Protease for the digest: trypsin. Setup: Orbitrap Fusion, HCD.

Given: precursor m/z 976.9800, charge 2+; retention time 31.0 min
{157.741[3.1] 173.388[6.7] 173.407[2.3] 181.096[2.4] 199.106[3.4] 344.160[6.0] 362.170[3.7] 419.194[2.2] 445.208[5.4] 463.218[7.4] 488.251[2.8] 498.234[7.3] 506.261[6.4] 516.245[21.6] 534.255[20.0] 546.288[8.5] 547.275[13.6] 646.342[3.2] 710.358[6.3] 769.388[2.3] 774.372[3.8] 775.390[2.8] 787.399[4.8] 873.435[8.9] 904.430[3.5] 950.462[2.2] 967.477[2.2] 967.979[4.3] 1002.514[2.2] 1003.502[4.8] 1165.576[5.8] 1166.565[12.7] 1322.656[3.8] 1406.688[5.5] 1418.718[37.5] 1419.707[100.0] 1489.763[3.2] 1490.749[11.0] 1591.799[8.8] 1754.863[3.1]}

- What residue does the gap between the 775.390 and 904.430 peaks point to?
  Observed 129.040, residue mass 129.043, matched to glutamate (E).

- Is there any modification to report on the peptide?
  Yes, the peptide bears deamidation on Q17.

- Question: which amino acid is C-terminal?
  Residue: lysine (K).

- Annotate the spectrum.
  547.275 → y(5)
646.342 → y(6) +V
775.390 → y(7) +E
904.430 → y(8) +E
1003.502 → y(9) +V
1166.565 → y(10) +Y
1322.656 → y(12) +GV
1419.707 → y(13) +P
710.358 → y(13)^2+
1490.749 → y(14) +A
1591.799 → y(15) +T
1754.863 → y(16) +Y
199.106 → b(2) +PT
362.170 → b(3) +Y
463.218 → b(4) +T
534.255 → b(5) +A
787.399 → b(8) +PGV
950.462 → b(9) +Y
1406.688 → b(13)
181.096 → b(2)-18
344.160 → b(3)-18
445.208 → b(4)-18
516.245 → b(5)-18
769.388 → b(8)-18
506.261 → a(5)
967.979 → p-18^2+

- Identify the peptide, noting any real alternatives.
  PTYTAPGVYVEEVPSSQ[+0.9840]K
Confidence: fairly high